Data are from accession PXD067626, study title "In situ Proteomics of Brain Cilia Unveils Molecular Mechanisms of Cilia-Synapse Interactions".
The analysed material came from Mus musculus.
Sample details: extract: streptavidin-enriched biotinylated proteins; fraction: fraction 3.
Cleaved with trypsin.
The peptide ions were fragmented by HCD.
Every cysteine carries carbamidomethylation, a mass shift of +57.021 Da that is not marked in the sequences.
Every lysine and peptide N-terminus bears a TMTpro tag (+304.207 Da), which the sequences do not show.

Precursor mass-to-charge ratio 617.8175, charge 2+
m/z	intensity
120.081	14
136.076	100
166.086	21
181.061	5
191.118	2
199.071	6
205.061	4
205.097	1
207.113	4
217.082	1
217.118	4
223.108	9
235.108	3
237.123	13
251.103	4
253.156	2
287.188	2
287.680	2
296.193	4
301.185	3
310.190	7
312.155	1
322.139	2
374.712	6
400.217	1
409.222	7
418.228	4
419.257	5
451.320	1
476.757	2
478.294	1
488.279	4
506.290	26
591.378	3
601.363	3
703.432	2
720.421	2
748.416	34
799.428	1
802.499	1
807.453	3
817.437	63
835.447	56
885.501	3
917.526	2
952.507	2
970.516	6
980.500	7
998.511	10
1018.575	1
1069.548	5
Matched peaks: {"imm. F": 120.081, "imm. Y": 136.076, "y(1)": 166.086, "int(ES-18)": 199.071, "int(YA-28)": 207.113, "int(ES)": 217.082, "int(SY-28)": 223.108, "int(YA)": 235.108, "y(2)": 237.123, "int(SY)": 251.103, "int(SYA)": 322.139, "b(1)": 419.257, "a(2)": 478.294, "b(2)-18": 488.279, "b(2)": 506.290, "a(3)": 591.378, "b(3)-18": 601.363, "a(4)": 720.421, "b(4)": 748.416, "a(5)": 807.453, "b(5)-18": 817.437, "b(5)": 835.447, "a(6)": 970.516, "b(6)-18": 980.500, "b(6)": 998.511, "b(7)": 1069.548}
Proposed sequence: NSLESYAF - confident, 99%
Modified residues: only the fixed ones
Matched intensity: 86%
Source protein: Heat shock cognate 71 kDa protein (Hspa8, P63017)
Position in protein: 540-547
Taxon: Mus musculus
Observed mass: 1233.620 Da
Specificity: one end was not made by the enzyme
Stretches of unproven order: L3-E4